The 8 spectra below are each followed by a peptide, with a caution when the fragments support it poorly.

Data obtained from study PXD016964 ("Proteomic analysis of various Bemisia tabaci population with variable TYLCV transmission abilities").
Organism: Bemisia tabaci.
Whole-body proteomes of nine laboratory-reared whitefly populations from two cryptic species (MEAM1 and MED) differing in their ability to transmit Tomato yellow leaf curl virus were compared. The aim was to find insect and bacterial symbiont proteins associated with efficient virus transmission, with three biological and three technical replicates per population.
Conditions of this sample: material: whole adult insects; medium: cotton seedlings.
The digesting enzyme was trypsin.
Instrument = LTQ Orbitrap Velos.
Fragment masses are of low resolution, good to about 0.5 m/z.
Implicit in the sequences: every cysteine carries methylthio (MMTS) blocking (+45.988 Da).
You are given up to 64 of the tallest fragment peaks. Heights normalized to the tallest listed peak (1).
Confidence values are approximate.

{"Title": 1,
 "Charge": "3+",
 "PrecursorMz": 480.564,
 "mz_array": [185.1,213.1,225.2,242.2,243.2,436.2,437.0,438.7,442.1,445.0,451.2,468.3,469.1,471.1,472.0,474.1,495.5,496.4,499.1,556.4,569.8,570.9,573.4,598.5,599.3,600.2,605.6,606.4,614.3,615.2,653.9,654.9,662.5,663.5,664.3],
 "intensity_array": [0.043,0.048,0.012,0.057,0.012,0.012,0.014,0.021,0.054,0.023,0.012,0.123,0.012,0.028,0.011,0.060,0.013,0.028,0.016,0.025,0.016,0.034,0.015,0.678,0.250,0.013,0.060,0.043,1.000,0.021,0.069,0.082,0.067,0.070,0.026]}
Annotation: y10²⁺ at 438.7 | y11²⁺ +N[+0.9840] at 496.4 | y12²⁺ +C at 570.9 | y13²⁺ +S at 614.3 | b2 +IV at 213.1 | b13²⁺ at 598.5 | y14-H2O²⁺ at 654.9 | a2 at 185.1
Best match: IVSCN[+0.9840]GGGGPLGHPK
Probability: 70%

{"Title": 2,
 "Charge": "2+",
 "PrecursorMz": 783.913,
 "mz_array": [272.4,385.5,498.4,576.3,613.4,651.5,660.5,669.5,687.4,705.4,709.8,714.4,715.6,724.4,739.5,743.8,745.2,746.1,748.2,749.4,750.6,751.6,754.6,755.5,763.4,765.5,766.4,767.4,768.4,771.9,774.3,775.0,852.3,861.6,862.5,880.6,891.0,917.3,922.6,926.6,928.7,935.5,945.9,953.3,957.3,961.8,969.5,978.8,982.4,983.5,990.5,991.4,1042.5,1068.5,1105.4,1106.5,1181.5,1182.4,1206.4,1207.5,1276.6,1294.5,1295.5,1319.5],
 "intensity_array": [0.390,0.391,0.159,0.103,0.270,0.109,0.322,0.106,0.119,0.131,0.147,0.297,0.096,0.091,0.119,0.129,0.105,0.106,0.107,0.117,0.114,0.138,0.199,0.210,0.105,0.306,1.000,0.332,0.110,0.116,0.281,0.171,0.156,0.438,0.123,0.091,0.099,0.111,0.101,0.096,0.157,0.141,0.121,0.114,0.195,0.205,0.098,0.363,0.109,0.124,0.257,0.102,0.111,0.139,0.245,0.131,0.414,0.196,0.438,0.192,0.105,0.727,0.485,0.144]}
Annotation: y2 +PR at 272.4 | y3 +L at 385.5 | y4 +L at 498.4 | y5 +D at 613.4 | y6 +T at 714.4 | y7 +F at 861.6 | y8 +E at 990.5 | y9 +D at 1105.4 | y10 +T at 1206.4 | y11 +I at 1319.5 | y11²⁺ at 660.5 | b5 at 576.3 | b6 +E at 705.4 | b7 +F at 852.3 | b8 +T at 953.3 | b9 +D at 1068.5 | b10 +L at 1181.5 | b11 +L at 1294.5 | b6-H2O at 687.4 | b8-H2O at 935.5 | b11-H2O at 1276.6 | precursor-H2O²⁺ at 774.3 | y6+i at 715.6 | y7+i at 862.5 | y8+i at 991.4 | y9+i at 1106.5 | b10+i at 1182.4 | y10+i at 1207.5 | b11+i at 1295.5
Best match: VFITDEFTDLLPR selected as M+1
Probability: 99%
Cleavages seen: 10 of 12
Species: Bemisia tabaci

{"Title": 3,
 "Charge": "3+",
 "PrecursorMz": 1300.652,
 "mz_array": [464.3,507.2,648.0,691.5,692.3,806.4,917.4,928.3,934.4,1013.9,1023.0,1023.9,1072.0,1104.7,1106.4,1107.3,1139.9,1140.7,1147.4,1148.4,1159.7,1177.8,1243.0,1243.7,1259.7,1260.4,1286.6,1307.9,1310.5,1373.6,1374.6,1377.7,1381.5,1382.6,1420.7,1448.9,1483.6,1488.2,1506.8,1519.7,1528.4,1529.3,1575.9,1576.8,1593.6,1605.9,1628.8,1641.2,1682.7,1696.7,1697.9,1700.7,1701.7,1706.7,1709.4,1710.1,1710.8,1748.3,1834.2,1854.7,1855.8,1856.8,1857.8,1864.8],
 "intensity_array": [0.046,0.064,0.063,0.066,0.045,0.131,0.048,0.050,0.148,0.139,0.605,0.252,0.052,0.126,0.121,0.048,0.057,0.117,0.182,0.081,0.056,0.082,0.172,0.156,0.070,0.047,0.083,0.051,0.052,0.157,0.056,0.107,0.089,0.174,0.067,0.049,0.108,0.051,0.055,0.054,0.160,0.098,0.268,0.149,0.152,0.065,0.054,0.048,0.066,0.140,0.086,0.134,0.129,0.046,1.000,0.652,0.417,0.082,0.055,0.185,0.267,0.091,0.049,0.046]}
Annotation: y5 at 507.2 | y8 +DAI at 806.4 | y9 +Q at 934.4 | y11 +NV at 1147.4 | y12 +Y at 1310.5 | y13 +A at 1381.5 | y14 +F at 1528.4 | y18²⁺ at 1023.0 | y19²⁺ +Y at 1104.7 | y28²⁺ at 1575.9 | y31²⁺ +PAV at 1709.4 | y34³⁺ +PVI at 1243.0 | b10 at 917.4 | b18 at 1854.7 | b31²⁺ at 1696.7 | y18-H2O²⁺ at 1013.9 | y32³⁺ or b22-NH3²⁺ at 1177.8 | b24-NH3²⁺ or b24-H2O²⁺ at 1286.6 | y31-NH3²⁺ or y31-H2O²⁺ at 1700.7 | y11+i at 1148.4 | y14+i at 1529.3
Best match: TAPVIPAVPAKLEFADAYPQYQFAYNVQDAITGDSK selected as M+1
Probability: 80%

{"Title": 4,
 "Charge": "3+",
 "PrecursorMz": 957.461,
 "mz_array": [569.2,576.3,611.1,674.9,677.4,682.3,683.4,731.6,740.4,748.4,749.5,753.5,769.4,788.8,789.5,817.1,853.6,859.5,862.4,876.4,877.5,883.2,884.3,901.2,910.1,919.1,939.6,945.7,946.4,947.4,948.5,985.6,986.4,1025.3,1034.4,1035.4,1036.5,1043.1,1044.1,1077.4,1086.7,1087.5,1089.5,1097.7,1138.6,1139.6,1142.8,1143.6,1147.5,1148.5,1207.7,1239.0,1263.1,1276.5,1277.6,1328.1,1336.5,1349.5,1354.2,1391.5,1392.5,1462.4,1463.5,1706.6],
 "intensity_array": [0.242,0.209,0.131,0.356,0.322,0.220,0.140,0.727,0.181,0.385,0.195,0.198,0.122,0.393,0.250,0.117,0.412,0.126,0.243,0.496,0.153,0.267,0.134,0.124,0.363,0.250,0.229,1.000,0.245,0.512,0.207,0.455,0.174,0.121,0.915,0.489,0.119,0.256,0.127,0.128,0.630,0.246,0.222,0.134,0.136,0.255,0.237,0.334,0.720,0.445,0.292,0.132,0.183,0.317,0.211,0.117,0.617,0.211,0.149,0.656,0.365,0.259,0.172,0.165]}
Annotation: y6 at 576.3 | y7 +T at 677.4 | y8 +A at 748.4 | y9 +Q at 876.4 | y10 +A at 947.4 | y11 +S at 1034.4 | y12 +L at 1147.5 | y13 +E at 1276.5 | y14 +N[+0.9840] at 1391.5 | y16²⁺ +QL at 817.1 | y19²⁺ +AHE at 985.6 | y20²⁺ +D at 1043.1 | y21²⁺ +S at 1086.7 | y22²⁺ +L at 1142.8 | y23²⁺ +E at 1207.7 | y25²⁺ +EQ at 1336.5 | b8 at 901.2 | b13²⁺ at 740.4 | b15²⁺ +N[+0.9840]E at 862.4 | b16²⁺ +L at 919.1 | b20²⁺ at 1097.7 | b5-NH3 at 569.2 | b6-NH3 at 682.3 | b8-H2O at 883.2 | b12-NH3 at 1349.5 | b14-H2O²⁺ at 788.8 | b23-H2O²⁺ at 1239.0 | y8+i at 749.5 | y9+i at 877.5 | b8-H2O+i at 884.3 | y10+i at 948.5 | y11+i at 1035.4 | y12+i at 1148.5 | y13+i at 1277.6 | y14+i at 1392.5
Best match: QAEQELSDAHEQLN[+0.9840]ELSAQATSISAAK
Probability: 80%
Other candidates: QAEQELSDAHEQ[+0.9840]LNELSAQATSISAAK, probability 10%
Same sequence; the site is what is uncertain.
Species: Bemisia tabaci

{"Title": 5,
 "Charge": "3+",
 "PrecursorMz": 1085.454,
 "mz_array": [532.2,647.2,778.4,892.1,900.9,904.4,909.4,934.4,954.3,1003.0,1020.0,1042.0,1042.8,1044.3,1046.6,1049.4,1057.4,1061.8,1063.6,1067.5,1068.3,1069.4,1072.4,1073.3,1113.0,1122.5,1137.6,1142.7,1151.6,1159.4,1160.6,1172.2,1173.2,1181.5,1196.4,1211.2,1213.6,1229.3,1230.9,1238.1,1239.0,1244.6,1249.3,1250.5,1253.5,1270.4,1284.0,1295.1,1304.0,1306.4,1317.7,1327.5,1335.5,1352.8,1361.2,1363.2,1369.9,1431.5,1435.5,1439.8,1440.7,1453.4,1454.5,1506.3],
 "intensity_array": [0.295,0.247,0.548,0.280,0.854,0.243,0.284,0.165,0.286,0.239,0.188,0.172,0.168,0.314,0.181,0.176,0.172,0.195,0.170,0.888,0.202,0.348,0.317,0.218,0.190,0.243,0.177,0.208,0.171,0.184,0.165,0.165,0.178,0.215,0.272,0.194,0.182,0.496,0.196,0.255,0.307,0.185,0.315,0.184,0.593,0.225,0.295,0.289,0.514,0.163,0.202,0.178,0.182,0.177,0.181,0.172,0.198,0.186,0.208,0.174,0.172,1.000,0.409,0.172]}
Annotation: y4 at 532.2 | y5 +D at 647.2 | y6 +M at 778.4 | y7 +M at 909.4 | y11 at 1327.5 | y15²⁺ at 900.9 | y17²⁺ +GF at 1003.0 | y22²⁺ at 1253.5 | b9 at 934.4 | b12 +GEE at 1249.3 | b13 +G at 1306.4 | b14 +F at 1453.4 | b21²⁺ at 1122.5 | b22²⁺ +T at 1173.2 | b23²⁺ +M at 1239.0 | b24²⁺ +M at 1304.0 | y9-H2O at 1049.4 | b24-H2O²⁺ at 1295.1 | y9 or y18²⁺ at 1067.5 | b12+i at 1250.5 | b14+i at 1454.5
Best match: ESSAPFEGEGEEGFPFNDFLGTMMDPEMR selected as M+1
Probability: 90%
Cleavages seen: 11 of 28
Species: Bemisia tabaci

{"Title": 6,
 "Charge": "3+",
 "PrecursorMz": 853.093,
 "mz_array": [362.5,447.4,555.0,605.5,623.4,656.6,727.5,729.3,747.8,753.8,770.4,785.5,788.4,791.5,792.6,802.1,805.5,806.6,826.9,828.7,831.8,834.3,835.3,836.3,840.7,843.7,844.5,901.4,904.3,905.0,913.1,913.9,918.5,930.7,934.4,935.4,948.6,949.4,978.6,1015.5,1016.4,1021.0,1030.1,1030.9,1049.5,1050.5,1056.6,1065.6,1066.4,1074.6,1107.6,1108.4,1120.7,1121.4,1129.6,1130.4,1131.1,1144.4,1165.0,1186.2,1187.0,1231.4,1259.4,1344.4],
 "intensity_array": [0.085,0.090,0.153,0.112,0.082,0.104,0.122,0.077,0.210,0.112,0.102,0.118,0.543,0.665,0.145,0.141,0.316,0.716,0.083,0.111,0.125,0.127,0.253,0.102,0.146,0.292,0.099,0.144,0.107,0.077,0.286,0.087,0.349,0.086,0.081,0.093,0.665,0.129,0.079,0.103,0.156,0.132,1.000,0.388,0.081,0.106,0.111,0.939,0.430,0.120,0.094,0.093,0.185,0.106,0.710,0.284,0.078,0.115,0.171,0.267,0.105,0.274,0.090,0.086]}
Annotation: y11²⁺ at 555.0 | y12²⁺ +T at 605.5 | y14²⁺ +ED at 727.5 | y17²⁺ +ELE at 913.1 | y18²⁺ +A at 948.6 | y19²⁺ +Y at 1030.1 | y20²⁺ +A at 1065.6 | y21²⁺ +Q at 1129.6 | y22²⁺ +I at 1186.2 | a10 at 1074.6 | y22³⁺ or y15²⁺ at 791.5
Best match: ALIQAYAELEEDTPGHVQGVDATK selected as M+2
Probability: 90%
Cleavages seen: 9 of 23

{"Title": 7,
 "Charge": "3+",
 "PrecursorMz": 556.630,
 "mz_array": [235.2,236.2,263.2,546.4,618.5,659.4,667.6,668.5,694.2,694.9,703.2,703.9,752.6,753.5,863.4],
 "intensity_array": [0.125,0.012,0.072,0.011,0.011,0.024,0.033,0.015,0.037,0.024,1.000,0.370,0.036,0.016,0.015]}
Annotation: y6 at 659.4 | y8 +GF at 863.4 | y13²⁺ at 703.2 | b2 +YV at 263.2 | a2 at 235.2
Best match: YVADKIN[+0.9840]GFNAVVEK
Probability: 70%
Other candidates: YVADKINGFNAVVEK selected as M+1, probability 15%
The 1 Da shift has two readings: isotope or deamidation.
Species: Bemisia tabaci

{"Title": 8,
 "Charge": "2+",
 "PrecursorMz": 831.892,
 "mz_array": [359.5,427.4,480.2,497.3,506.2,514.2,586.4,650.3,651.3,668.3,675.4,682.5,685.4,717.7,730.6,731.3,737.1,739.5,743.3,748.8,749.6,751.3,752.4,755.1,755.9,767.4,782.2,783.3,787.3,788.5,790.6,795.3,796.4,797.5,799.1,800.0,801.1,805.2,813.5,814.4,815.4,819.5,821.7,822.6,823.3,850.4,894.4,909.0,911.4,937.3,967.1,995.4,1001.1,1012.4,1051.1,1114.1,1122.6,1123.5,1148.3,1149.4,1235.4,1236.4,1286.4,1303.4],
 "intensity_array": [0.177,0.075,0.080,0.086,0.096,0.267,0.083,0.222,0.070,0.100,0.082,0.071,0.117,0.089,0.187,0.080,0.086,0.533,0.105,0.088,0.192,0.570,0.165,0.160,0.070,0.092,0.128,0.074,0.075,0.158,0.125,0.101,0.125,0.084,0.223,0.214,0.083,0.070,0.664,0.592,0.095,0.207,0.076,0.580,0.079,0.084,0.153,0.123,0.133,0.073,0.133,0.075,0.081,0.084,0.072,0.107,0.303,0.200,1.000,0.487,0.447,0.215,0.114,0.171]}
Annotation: y4 at 506.2 | y6 +GS at 650.3 | y7 +T at 751.3 | y8 +V at 850.4 | y9 +S at 937.3 | y11 +PN at 1148.3 | y12 +S at 1235.4 | y13²⁺ +Q at 682.5 | y14²⁺ +N at 739.5 | b5 at 514.2 | b9 at 911.4 | b10 +T at 1012.4 | b13 +GSM[+15.9949] at 1303.4 | b5-NH3 at 497.3 | b8-NH3 at 795.3 | b9-NH3 at 894.4 | b10-NH3 at 995.4 | precursor-H2O²⁺ at 822.6 | y6+i at 651.3 | y7+i at 752.4 | y11+i at 1149.4 | y12+i at 1236.4
Best match: ALNQSPNSVTGSM[+15.9949]PDK selected as M+1
Probability: 99%
Cleavages seen: 10 of 15
Species: Bemisia tabaci